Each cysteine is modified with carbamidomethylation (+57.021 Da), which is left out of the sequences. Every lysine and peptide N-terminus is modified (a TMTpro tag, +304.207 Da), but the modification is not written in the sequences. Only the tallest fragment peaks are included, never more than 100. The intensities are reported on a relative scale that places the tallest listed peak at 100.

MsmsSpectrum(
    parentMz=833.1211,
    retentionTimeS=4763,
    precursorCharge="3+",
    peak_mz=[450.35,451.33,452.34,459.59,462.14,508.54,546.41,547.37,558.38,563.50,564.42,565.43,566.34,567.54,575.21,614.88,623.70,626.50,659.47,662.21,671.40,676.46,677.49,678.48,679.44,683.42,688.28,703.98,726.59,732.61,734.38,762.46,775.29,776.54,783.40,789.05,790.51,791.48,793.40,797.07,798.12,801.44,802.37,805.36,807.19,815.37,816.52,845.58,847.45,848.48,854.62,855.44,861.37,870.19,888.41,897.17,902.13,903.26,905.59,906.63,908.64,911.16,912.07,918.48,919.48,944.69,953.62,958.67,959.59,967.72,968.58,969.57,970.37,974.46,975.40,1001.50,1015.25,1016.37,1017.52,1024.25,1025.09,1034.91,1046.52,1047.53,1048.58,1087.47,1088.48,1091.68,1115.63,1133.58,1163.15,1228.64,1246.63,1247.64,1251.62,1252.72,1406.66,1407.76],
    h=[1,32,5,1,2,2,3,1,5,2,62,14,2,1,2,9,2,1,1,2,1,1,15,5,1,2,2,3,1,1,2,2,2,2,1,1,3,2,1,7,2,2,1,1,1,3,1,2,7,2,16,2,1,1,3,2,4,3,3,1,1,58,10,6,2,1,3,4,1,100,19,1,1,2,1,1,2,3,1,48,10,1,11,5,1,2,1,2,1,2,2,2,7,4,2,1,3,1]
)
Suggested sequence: ADDQIAQSLCGEDLIIK
Assignment confidence: 0.99
Modifications: only the fixed ones
Formula: C95[13C]14H183N23[15N]4O36S
Share of listed intensity explained: 74%
Cleavages seen: 11 of 16
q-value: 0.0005
Source protein: TAR DNA-binding protein 43 (TARDBP, Q13148)
Residues: 235-251
Taxon: Homo sapiens
Observed mass: 2496.341 Da
Residues the ladder does not order: A1-Q4, S8-L9, G11-E12
Fragment assignments:
* 451.33 = y1
* 564.42 = y2
* 677.49 = y3
* 905.59 = y5
* 1091.68 = y7
* 734.38 = b4
* 847.45 = b5
* 918.48 = b6
* 1046.52 = b7
* 1246.63 = b9
* 1406.66 = b10
* 703.98 = b10++
* 797.07 = b12++
* 854.62 = b13++
* 911.16 = b14++
* 967.72 = b15++
* 1024.25 = b16++
* 558.38 = b8-H2O++
* 614.88 = b9-H2O++
* 902.13 = b14-H2O++
* 452.34 = y1 iso1
* 565.43 = y2 iso1
* 678.48 = y3 iso1
* 848.48 = b5 iso1
* 906.63 = y5 iso1
* 919.48 = b6 iso1
* 1047.53 = b7 iso1
* 1247.64 = b9 iso1
* 1407.76 = b10 iso1

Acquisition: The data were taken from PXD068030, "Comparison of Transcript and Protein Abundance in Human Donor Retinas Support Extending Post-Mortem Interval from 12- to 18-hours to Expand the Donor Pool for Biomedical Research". The specimen is from Homo sapiens. The study tested whether extending the post-mortem interval from 12 to 18 hours changes transcript and protein abundance in human donor retinas. Paired eyes from 7 donors were used: the right eye retina was preserved at 12 hours and the left eye at 18 hours. Proteins were measured by TMTpro 16-plex quantitative proteomics, with all samples in one multiplex split into high-pH fractions. The sample: material: retina (macular punch inferior to fovea); mixed in multiplex: post-mortem interval 12 h and 18 h, 7 donors; fraction: high pH fraction 22% acetonitrile. Digestion enzyme: trypsin. The measurements used Orbitrap Eclipse as the mass spectrometer and CID for fragmentation. Fragment masses are of low resolution, good to about 0.5 m/z.